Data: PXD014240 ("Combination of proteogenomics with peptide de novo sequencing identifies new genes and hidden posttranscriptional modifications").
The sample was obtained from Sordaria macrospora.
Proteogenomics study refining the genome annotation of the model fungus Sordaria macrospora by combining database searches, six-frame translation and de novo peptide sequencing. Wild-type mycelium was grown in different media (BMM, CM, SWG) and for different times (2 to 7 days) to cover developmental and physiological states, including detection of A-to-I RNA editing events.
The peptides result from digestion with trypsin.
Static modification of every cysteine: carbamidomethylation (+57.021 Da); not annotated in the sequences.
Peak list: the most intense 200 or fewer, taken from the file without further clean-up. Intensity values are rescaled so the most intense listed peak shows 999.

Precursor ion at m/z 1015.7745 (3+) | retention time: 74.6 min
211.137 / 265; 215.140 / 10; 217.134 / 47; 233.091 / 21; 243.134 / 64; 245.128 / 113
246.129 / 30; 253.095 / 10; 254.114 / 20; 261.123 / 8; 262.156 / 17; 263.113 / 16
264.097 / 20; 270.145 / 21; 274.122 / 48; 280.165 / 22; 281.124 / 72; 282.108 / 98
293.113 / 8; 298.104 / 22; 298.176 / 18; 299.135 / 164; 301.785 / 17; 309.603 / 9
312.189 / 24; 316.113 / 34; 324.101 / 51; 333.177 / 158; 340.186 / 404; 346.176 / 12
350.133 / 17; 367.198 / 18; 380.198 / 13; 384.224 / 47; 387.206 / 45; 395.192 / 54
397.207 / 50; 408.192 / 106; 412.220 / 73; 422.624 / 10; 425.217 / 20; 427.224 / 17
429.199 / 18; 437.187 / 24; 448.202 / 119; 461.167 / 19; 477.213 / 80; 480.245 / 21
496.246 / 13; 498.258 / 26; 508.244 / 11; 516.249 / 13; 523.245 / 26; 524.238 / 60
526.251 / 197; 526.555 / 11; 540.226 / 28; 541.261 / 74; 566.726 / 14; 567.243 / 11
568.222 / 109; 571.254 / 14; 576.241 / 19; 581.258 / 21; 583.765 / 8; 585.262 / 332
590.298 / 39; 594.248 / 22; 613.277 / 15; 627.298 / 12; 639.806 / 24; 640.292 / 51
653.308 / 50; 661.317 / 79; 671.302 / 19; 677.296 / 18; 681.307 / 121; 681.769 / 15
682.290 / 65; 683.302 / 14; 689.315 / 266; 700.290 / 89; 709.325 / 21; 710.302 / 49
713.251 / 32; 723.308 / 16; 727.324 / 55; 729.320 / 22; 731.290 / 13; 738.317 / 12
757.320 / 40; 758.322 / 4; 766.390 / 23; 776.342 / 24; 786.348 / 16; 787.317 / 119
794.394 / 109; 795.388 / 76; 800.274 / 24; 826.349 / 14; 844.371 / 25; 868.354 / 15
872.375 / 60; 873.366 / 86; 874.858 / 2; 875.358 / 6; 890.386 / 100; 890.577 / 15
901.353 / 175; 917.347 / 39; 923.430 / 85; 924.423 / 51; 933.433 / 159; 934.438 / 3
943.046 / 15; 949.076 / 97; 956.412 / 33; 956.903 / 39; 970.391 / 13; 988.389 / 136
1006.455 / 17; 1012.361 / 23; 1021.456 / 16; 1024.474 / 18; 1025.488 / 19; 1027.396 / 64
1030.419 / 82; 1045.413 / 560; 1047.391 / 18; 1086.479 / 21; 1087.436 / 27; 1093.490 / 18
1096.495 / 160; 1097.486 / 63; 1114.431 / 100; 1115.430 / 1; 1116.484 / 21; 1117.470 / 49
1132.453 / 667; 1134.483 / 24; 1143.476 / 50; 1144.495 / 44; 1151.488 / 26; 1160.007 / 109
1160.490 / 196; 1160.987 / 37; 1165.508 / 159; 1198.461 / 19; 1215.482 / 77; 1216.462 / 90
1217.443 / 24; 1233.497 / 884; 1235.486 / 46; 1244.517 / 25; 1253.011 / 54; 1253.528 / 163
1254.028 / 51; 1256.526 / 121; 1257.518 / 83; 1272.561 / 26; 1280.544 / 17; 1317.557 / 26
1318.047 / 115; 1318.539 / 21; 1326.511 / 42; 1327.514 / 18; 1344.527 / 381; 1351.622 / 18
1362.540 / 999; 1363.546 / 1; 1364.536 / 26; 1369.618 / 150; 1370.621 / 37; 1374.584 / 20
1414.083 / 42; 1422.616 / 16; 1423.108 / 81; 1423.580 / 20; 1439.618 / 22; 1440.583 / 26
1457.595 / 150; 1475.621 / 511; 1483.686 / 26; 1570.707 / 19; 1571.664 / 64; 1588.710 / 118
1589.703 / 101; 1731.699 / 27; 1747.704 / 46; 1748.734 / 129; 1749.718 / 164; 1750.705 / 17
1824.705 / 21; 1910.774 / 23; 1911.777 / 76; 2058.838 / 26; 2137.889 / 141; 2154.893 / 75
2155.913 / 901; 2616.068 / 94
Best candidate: NSPLEGEYPFYCLIETSGSNSDHDGEK
How sure: 0.99
Modifications: only the fixed ones | Mass error: +1.1 ppm | Cleavages seen: 22 of 26 | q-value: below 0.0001 | From protein: D-lactate dehydrogenase (cytochrome) (SMACR_02202, A0A8S8ZRL6) | Residues the ladder does not order: N1-S2, G6-E7, G25-K27
Explained peaks:
internal-LE-CO	215.140
internal-PF-CO	217.134
internal-LE	243.134
internal-PF	245.128
internal-CL-CO	246.129
internal-DH	253.095
internal-YP	261.123
internal-CL	274.122
internal-SPL-H2O	280.165
b(3)-H2O	281.124
b(3)-NH3	282.108
internal-EY	293.113
internal-EGE-H2O	298.104
internal-SPL	298.176
b(3)	299.135
internal-EGE	316.113
internal-YC	324.101
y(3)	333.177
internal-PLE	340.186
internal-GEY	350.133
a(4)	384.224
internal-CLI	387.206
b(4)-NH3	395.192
internal-PLEG	397.207
internal-YPF	408.192
b(4)	412.220
internal-LEGE	429.199
internal-YCL	437.187
y(4)	448.202
internal-CLIE	516.249
b(5)-H2O	523.245
b(5)-NH3	524.238
internal-PLEGE	526.251
b(5)	541.261
y(11)(2+)	566.726
y(5)-H2O	567.243
internal-PFYC	568.222
internal-YPFY	571.254
b(6)-NH3	581.258
y(5)	585.262
internal-PFYCL	681.307
y(13)(2+)	681.769
y(6)-H2O	682.290
internal-PLEGEY	689.315
y(6)	700.290
b(7)-H2O	709.325
b(7)-NH3	710.302
b(7)	727.324
y(14)-H2O(2+)	729.320
y(14)(2+)	738.317
y(15)-NH3(2+)	786.348
y(7)	787.317
internal-PFYCLI	794.394
b(8)-H2O	872.375
b(8)-NH3	873.366
y(16)(2+)	874.858
b(8)	890.386
y(8)	901.353
y(17)(2+)	956.412
y(9)-H2O	970.391
y(9)	988.389
y(10)-H2O	1027.396
y(10)	1045.413
y(11)-H2O	1114.431
y(11)-H2O M+1	1115.430
b(10)-H2O	1116.484
b(10)-NH3	1117.470
y(11)	1132.453
y(20)-NH3(2+)	1151.488
y(20)(2+)	1160.007
y(12)-H2O	1215.482
y(12)-NH3	1216.462
y(12)	1233.497
y(22)-NH3(2+)	1244.517
y(22)(2+)	1253.011
b(11)-NH3	1280.544
y(23)(2+)	1317.557
y(13)-H2O	1344.527
y(13)	1362.540
y(13) M+1	1363.546
y(25)-NH3(2+)	1414.083
y(25)(2+)	1422.616
b(12)-NH3	1440.583
b(12)	1457.595
y(14)	1475.621
b(13)	1570.707
y(15)-NH3	1571.664
y(15)	1588.710
y(15) M+1	1589.703
y(16)-NH3	1731.699
y(16)	1748.734
y(17)	1911.777
y(18)	2058.838
y(19)-H2O	2137.889
y(19)	2155.913
y(23)-H2O	2616.068